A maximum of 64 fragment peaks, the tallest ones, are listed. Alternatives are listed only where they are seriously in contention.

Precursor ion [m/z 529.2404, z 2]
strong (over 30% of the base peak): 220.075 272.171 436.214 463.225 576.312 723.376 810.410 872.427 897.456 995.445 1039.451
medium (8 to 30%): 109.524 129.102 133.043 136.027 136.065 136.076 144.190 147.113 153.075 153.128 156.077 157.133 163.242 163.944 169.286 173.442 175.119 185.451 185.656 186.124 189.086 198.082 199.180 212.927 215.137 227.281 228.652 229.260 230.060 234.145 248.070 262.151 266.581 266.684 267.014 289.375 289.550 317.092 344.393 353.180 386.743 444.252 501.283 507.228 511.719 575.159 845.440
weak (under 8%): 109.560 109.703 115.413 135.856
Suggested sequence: C(cam)SSFLSSNR
P(correct): 0.99
PTMs: carbamidomethylation on C1; Molecular formula: C42H68N14O16S; Calculated mass: 1056.4658 Da; Precursor mass error: +0.4 ppm; Share of listed intensity explained: 32%; Cleavages seen: 5 of 8; Source protein: CASP8-associated protein 2 (Casp8ap2, Q9WUF3); Organism: Mus musculus; Measured neutral mass: 1056.466 Da; Order not fixed by the main ion series: C1-S2, S6-N8
Assigned peaks: y7 = 810.410 | y4 = 463.225 | y5 = 576.312 | y6 = 723.376 | a2 = 220.075 | b2 = 248.070 | y1 = 175.119 | b3-H2O = 317.092 | b2-H2O = 230.060 | a1 = 133.043

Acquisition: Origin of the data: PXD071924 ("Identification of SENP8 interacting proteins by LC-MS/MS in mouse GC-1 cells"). The sample was obtained from Mus musculus. Conditions of this sample: strain: GC-1 spermatogonial cell line; material: cell lysate; extract: anti-Flag immunoprecipitation, in-gel digest. The proteins had been digested by trypsin. The measurements were made on Orbitrap Fusion Lumos. Where isotope peaks gave a fragment's charge, it was converted to its singly charged m/z.